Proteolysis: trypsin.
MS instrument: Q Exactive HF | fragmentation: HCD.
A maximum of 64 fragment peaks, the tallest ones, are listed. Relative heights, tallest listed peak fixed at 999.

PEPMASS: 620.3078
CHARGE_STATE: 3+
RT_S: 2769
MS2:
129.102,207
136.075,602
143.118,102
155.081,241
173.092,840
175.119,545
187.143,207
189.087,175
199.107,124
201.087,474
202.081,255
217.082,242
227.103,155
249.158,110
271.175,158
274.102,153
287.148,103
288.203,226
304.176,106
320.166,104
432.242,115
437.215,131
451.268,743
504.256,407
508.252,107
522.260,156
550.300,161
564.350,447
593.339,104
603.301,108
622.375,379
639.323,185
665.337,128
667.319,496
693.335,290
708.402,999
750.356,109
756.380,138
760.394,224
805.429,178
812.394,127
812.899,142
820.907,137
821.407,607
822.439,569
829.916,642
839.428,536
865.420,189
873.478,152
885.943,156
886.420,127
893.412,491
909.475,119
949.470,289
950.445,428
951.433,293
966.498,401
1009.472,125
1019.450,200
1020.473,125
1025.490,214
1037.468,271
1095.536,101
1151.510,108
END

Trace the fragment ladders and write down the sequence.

With a charge of 3+, the precursor at m/z 620.3078 amounts to 1857.902 Da as a neutral molecule.

Stepping through the y ions from the C-terminus, beginning from water plus a proton (19.018):
y1 175.119: +156.101 = R
y2 288.203: +113.084 = L/I
y3 451.268: +163.065 = Y
y4 564.350: +113.082 = L/I
y6 708.402: +144.052 = a gap that may be G + S (this step gives no order)
y7 822.439: +114.037 = N
y8 909.475: +87.036 = S
y9 966.498: +57.023 = G
y10 1095.536: +129.038 = E
Step from the final y ion to the whole peptide (MH+): 763.37 = unidentified residues

b ions in order from the N-terminus, measured from a proton (1.007):
b2 201.087: +200.080 = a gap that may be A + E, or C + P (this step gives no order)
b4 504.256: +303.169 = a gap that may be F + R (this step gives no order)
b5 667.319: +163.063 = Y
b7 893.412: +226.093 = a gap that may be E + P (this step gives no order)
b9 1037.468: +144.056 = a gap that may be G + S (this step gives no order)
b10 1151.510: +114.042 = N

The complement of y 1095.536 lies 97.06 from b 667.319: P

That gives [200.080][303.169]YPEGSN[144.052]LYLR; these steps do not settle the rest. L = Leu or Ile.

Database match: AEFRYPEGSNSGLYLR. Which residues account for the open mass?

Gap 200.080 -> AE (200.080)
Gap 303.169 -> FR (303.170)
Gap 144.052 -> SG (144.053)
Peptide mass: 1857.901 Da (calculated).

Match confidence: very high
Peak assignments: 175.119: y1, 288.203: y2, 451.268: y3, 564.350: y4, 708.402: y6, 822.439: y7, 909.475: y8, 966.498: y9, 1095.536: y10, 756.380: y13++, 829.916: y14++, 201.087: b2, 504.256: b4, 667.319: b5, 893.412: b7, 1037.468: b9, 1151.510: b10, 271.175: y2-NH3, 949.470: y9-NH3, 820.907: y14-H2O++, 821.407: y14-NH3++, 1019.450: b9-H2O, 173.092: a2, 639.323: a5, 865.420: a7, 1009.472: a9, 199.107: internal-PE-CO, 202.081: internal-SN, 227.103: internal-PE, 274.102: internal-EGS, 304.176: internal-FR, 136.075: immonium Y